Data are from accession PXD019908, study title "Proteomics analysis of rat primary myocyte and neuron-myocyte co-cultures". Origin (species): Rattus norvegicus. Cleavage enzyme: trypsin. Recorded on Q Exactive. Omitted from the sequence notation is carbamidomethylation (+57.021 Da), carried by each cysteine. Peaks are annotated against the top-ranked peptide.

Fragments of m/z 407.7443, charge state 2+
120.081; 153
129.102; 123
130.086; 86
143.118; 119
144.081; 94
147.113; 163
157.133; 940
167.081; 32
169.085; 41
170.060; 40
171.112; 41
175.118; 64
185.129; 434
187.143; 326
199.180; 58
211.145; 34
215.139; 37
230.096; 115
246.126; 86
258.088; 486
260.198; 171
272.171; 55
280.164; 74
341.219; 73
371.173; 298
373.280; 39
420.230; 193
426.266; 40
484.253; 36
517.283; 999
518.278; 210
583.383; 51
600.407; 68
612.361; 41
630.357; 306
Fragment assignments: 147.113 -> y1 | 260.198 -> y2 | 420.230 -> y3 | 517.283 -> y4 | 630.357 -> y5 | 185.129 -> b2 | 129.102 -> y1-H2O | 130.086 -> y1-NH3 | 157.133 -> a2 | 211.145 -> internal IP | 371.173 -> internal IPC
Best hit: AIIPCIK
Assignment confidence: 0.50
Close rivals: AILPCIK (prob. 0.50)
Mass alone cannot separate the I and L versions.
Measured neutral mass: 813.474 Da